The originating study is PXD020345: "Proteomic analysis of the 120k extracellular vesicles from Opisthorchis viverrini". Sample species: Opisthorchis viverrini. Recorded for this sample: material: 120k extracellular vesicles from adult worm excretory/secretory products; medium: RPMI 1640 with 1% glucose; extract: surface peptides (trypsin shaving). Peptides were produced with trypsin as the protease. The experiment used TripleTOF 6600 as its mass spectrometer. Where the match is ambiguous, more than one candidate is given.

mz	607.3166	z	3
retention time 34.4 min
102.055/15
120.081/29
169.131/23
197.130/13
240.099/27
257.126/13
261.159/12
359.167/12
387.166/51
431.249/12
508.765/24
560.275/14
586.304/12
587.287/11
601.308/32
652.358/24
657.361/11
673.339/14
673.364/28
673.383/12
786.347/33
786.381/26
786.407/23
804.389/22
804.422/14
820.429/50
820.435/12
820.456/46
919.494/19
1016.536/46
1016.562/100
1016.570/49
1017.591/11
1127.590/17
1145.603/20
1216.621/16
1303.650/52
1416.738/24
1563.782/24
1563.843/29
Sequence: QQFLSAEPVFIEHFK, probability 99%
Elemental formula: C87H126N20O23
Theoretical neutral mass: 1818.9305 Da
Bonds covered: 10 of 14
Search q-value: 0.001
Measured neutral mass: 1818.928 Da
Order taken from the database: E12-K15
Assigned peaks: 102.055 (E immonium); 120.081 (F immonium); 197.130 (internal PV); 240.099 (b(2)-NH3); 257.126 (b(2)); 261.159 (internal FL); 387.166 (b(3)-NH3); 560.275 (y(4)); 586.304 (b(5)-H2O); 587.287 (b(5)-NH3); 601.308 (p-H2O+++); 673.364 (y(5)); 786.381 (b(7)-H2O); 804.389 (b(7)); 820.435 (y(6)); 919.494 (y(7)); 1016.562 (y(8)); 1127.590 (y(9)-H2O); 1145.603 (y(9)); 1216.621 (y(10)); 1303.650 (y(11)); 1416.738 (y(12)); 1563.843 (y(13))